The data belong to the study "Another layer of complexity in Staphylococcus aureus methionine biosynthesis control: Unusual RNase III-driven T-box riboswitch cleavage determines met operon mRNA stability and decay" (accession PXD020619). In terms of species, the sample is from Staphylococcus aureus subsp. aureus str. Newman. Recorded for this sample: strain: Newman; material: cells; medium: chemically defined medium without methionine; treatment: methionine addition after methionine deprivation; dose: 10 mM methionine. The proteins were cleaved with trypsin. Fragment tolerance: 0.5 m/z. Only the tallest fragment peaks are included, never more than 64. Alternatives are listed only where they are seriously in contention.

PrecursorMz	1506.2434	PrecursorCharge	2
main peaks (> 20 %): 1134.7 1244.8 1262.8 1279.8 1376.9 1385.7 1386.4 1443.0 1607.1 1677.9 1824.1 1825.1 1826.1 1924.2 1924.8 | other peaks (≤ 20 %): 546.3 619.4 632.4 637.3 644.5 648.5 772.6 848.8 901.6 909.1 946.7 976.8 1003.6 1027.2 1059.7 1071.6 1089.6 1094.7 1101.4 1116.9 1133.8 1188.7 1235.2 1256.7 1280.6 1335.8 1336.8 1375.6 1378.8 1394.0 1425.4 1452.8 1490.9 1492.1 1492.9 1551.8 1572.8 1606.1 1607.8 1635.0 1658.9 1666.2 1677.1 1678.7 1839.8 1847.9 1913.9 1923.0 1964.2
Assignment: EIPDASISFEVFADDLETMEKEAAILK
Confidence: 99%
Matched intensity: 32%; Cleavages seen: 12 of 26; Protein match: Transaldolase (NWMN_1672, A0A0H3K955); Organism: Staphylococcus aureus; Neutral mass: 3010.472 Da; Order not fixed by the main ion series: E1-P3, D4-E10, D15-L16, T18-M19, E22-I25, L26-K27
Assignments:
mz,ion
644.5,y6
772.6,y7
901.6,y8
1133.8,y10
1262.8,y11
1490.9,y13
1606.1,y14
1677.1,y15
1824.1,y16
1923.0,y17
1336.8,y24 2+
1089.6,b10
1188.7,b11
1335.8,b12
1376.9,b25 2+
1244.8,y11-H2O
1658.9,y15-H2O
1071.6,b10-H2O
1607.1,y14 13C
1825.1,y16 13C